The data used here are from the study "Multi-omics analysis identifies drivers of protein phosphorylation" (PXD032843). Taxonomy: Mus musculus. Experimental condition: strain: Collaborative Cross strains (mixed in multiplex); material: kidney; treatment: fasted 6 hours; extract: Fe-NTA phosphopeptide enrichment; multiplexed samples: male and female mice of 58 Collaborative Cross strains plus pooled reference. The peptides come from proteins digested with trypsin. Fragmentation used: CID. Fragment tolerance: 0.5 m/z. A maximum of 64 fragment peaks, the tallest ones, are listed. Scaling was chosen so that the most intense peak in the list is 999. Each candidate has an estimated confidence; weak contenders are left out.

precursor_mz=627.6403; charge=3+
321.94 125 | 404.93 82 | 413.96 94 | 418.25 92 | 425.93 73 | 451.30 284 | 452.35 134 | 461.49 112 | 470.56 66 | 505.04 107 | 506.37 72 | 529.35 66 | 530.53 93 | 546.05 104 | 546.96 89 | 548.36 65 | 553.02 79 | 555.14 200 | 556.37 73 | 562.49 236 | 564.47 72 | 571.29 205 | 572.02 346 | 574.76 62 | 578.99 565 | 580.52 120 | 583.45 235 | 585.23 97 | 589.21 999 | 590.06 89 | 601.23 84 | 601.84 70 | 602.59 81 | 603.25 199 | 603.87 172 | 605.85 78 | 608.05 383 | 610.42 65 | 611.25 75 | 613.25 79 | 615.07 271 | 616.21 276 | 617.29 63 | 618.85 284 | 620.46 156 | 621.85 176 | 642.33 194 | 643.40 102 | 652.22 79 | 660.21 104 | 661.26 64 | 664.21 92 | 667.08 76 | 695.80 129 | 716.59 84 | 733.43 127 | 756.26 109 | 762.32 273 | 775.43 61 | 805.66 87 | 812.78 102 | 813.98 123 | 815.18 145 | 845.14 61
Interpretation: [TMTpro]-LHSPSLS[Phospho]DEENLR (likely); [TMTpro]-LHSPS[Phospho]LSDEENLR (unlikely); [TMTpro]-LHS[Phospho]PSLSDEENLR (unlikely)
These differ only in where the modification sits.
Observed mass: 1879.899 Da
Annotated peaks under the best match:
* 572.02 = y(9) 2+
* 562.49 = b(8)-H3PO4 2+
* 642.33 = b(3) or y(5)-H2O
* 621.85 = p-H2O 3+
* 620.46 = y(10) 2+
* 505.04 = b(7)-H3PO4 2+
* 660.21 = y(5)
* 413.96 = b(5) 2+
* 418.25 = b(1)
* 470.56 = b(6) 2+
* 775.43 = y(6)